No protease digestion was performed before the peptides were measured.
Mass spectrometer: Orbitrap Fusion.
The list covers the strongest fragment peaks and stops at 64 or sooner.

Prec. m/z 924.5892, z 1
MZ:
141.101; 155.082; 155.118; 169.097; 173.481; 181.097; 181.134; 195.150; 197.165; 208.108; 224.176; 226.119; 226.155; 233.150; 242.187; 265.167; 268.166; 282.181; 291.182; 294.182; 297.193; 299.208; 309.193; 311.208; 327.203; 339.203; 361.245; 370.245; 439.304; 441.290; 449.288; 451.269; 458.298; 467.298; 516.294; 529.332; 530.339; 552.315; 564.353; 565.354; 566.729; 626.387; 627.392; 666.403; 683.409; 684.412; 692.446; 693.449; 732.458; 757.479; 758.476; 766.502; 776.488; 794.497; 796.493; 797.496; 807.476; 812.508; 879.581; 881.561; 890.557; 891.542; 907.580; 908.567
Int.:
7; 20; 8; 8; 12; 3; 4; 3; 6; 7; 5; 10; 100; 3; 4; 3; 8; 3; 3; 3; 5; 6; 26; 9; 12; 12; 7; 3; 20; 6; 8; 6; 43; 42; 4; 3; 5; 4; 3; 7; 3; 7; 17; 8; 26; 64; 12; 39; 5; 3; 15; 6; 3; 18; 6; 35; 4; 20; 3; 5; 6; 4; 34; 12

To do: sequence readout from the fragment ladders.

The neutral mass calculated from the precursor m/z 924.5892 and charge 1+ is 923.582 Da.

Here is the y series, read from the C-terminus and starting from water plus a proton (19.018):
y2 233.150: +214.132 = possibly L/I + T (order not shown)
y3 361.245: +128.095 = K
y4 458.298: +97.053 = P
y5 529.332: +71.034 = A
y6 626.387: +97.055 = P
y7 683.409: +57.022 = G
y8 796.493: +113.084 = L/I
Delta (MH+ - last y): 128.10 = K

b-ion ladder, read starting at the N-terminus, from a single proton (1.007):
b2 242.187: +241.180 = possibly K + L/I (order not shown)
b3 299.208: +57.021 = G
b5 467.298: +168.090 = possibly A + P (order not shown)
b6 564.353: +97.055 = P
b7 692.446: +128.093 = K
From: last b ion; to: whole peptide (MH+ - H2O); difference: 214.13 = possibly L/I + T (order not shown)

Putting the steps together: KLGPAPK<gap 214.132>. This is not a full sequence. L = Leu or Ile.

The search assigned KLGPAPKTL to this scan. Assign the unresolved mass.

214.132 = TL (calculated 214.132)
Its calculated mass is 923.580 Da, and the precursor gives 923.582.

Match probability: 0.99
Fragment annotation: 226.119 [int. GPA], 233.150 [y2], 242.187 [b2], 268.166 [int. LGP], 297.193 [int. APK], 299.208 [b3], 309.193 [int. PKT-H2O], 327.203 [int. PKT], 339.203 [int. LGPA], 361.245 [y3], 439.304 [a5], 449.288 [b5-H2O], 458.298 [y4], 467.298 [b5], 529.332 [y5], 564.353 [b6], 626.387 [y6], 683.409 [y7], 692.446 [b7], 796.493 [y8]